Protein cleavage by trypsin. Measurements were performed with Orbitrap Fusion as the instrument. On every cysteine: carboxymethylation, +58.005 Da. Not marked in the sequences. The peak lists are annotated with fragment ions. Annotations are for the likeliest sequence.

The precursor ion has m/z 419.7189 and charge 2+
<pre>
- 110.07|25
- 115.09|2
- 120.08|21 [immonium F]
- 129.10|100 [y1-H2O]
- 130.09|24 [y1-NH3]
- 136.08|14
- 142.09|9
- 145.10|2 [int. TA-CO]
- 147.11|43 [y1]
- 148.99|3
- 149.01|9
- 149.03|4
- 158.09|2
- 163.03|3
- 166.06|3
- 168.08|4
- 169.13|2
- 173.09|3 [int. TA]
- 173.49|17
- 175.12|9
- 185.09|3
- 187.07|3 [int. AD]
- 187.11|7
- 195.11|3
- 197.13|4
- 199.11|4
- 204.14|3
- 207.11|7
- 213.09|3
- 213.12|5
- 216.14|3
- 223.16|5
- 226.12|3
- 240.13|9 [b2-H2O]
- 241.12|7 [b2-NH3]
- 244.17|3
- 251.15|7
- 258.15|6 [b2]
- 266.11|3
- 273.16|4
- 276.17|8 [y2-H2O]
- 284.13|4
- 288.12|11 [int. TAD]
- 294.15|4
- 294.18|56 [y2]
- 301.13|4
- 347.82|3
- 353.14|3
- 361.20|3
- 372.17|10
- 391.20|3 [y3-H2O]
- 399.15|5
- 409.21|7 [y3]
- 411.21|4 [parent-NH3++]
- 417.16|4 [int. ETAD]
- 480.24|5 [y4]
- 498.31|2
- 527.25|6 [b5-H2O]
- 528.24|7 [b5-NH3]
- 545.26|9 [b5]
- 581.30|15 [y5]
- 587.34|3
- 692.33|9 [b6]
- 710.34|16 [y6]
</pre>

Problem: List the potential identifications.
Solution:
1. KETADFK	confident